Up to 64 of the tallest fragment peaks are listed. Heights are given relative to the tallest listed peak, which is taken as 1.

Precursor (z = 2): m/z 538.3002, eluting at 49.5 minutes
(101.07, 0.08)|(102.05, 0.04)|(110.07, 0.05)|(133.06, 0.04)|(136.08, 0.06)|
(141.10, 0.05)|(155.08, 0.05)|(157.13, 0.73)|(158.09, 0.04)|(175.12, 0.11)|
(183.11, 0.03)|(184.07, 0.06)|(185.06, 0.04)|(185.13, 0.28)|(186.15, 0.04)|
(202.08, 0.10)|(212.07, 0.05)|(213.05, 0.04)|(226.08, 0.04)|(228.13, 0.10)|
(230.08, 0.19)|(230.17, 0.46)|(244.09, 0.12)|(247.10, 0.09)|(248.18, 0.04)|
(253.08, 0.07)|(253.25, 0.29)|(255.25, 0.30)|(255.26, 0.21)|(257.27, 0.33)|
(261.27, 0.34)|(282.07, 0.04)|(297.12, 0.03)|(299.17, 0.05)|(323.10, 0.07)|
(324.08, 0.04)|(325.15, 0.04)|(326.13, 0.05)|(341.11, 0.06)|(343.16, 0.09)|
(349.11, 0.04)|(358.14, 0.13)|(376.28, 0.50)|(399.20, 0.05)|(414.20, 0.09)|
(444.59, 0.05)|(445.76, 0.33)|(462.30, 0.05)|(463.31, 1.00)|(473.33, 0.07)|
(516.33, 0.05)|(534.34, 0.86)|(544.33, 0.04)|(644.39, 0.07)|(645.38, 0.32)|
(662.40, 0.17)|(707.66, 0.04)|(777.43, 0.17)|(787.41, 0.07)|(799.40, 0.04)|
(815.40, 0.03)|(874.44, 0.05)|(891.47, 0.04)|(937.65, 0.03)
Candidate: ALNDQASK(+229.16)
Conf.: firm, 99%
Mods: a TMT 6/10/11-plex tag on K8 | Elemental formula: C42[13C]4H79N12[15N]O16 | Calculated monoisotopic mass: 1074.5872 Da | Precursor error: -1.3 ppm | Matched intensity: 61% | Bonds covered: 6 of 7 | Measured neutral mass: 1074.586 Da
Ion assignments:
101.07: immonium Q
157.13: a2
185.13: b2
202.08: int. ND-CO
228.13: int. LN
230.08: int. ND
230.17: intact tag
244.09: int. DQ
299.17: b3
343.16: int. LND
358.14: int. NDQ
376.28: y1
414.20: b4
463.31: y2
516.33: y3-H2O
534.34: y3
644.39: y4-H2O
645.38: y4-NH3
662.40: y4
777.43: y5
874.44: y6-NH3
891.47: y6

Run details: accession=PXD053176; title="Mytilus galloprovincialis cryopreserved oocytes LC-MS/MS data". Taxonomy: Mytilus galloprovincialis. Experimental condition: material: oocytes; multiplexed conditions: seawater control, DMSO 1.5 M, ethylene glycol 1.5 M, each cryoprotectant with flash freezing or monitored slow freezing; fraction: 1. The protease used was trypsin. Acquisition instrument: LTQ Orbitrap Elite.